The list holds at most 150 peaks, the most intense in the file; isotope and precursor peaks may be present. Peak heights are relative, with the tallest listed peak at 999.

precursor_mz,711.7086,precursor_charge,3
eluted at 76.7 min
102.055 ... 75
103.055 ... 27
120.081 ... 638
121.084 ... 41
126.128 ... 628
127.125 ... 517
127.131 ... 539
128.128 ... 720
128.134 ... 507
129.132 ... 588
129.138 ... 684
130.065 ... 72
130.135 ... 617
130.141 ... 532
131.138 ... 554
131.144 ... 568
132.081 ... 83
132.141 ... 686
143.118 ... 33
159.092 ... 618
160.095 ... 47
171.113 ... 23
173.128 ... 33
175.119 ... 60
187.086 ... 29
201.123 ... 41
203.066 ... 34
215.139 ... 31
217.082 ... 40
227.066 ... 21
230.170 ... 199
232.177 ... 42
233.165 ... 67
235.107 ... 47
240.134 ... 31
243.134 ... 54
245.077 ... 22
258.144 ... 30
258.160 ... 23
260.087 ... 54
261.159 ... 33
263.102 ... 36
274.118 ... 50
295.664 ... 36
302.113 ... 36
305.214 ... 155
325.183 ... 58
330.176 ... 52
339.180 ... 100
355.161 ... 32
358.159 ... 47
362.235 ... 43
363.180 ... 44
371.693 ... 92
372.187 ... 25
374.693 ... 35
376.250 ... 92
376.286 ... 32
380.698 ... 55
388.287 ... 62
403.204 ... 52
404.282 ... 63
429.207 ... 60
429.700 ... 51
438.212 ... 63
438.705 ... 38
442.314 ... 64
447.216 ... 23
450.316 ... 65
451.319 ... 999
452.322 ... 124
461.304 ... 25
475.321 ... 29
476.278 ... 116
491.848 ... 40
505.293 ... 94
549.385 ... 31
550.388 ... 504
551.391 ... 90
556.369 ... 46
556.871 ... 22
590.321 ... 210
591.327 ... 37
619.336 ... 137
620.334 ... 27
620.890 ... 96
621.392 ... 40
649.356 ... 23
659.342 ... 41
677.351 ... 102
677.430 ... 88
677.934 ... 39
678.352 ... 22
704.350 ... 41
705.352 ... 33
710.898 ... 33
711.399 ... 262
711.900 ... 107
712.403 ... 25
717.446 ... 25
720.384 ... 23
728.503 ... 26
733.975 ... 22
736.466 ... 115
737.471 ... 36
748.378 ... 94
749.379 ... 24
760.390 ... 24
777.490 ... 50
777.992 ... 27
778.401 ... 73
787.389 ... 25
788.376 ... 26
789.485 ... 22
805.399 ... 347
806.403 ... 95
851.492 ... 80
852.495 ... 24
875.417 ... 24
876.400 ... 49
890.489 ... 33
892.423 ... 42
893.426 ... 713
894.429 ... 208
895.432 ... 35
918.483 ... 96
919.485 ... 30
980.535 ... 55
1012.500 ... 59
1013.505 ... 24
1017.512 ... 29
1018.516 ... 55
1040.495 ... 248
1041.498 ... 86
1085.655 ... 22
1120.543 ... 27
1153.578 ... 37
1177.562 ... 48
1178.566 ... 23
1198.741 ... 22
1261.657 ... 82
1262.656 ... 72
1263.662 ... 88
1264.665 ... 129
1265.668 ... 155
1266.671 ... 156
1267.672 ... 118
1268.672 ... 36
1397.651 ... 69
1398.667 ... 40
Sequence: [TMTpro]-GNNSTDFIEDWVK[TMTpro] (99%)
Formula: C83[13C]14H147N19[15N]4O30
Calculated monoisotopic mass: 2132.1035 Da
Precursor mass error: +0.2 ppm
Cleavages seen: 12 of 12
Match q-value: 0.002
What each peak is:
Imm-E 102.055
Imm-F 120.081
Imm-F iso1 121.084
tag reporter 126.128
tag reporter 127.125
tag reporter 127.131
tag reporter 128.128
tag reporter 128.134
tag reporter 129.132
tag reporter 129.138
tag reporter 130.135
tag reporter 130.141
tag reporter 131.138
tag reporter 131.144
tag reporter 132.141
Imm-W 159.092
Imm-W iso1 160.095
int(IE-CO) 215.139
int(TD) 217.082
int(ED-H2O) 227.066
int(FI-CO) 233.165
int(DF-CO) 235.107
int(IE) 243.134
int(ED) 245.077
int(FI) 261.159
int(DF) 263.102
int(DW-CO) 274.118
int(DW) 302.113
tag ion 305.214
int(IED) 358.159
b1 362.235
y1 451.319
y1 iso1 452.322
b2 476.278
y2 550.388
y2 iso1 551.391
b3 590.321
b3 iso1 591.327
a4 649.356
b4-H2O 659.342
b4 677.351
b4 iso1 678.352
y3 736.466
y3 iso1 737.471
b5-H2O 760.390
b5 778.401
y4 851.492
y4 iso1 852.495
b6-H2O 875.417
b6-NH3 876.400
b6 893.426
b6 iso1 894.429
b6 iso2 895.432
y5 980.535
a7 1012.500
a7 iso1 1013.505
b7 1040.495
b7 iso1 1041.498
b8 1153.578
b10 1397.651

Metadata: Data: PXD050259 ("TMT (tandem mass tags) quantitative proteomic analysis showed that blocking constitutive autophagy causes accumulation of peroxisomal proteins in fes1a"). In terms of species, the sample is from Arabidopsis thaliana. Protease for the digest: trypsin. Mass spectrometer Q Exactive HF, fragmentation HCD.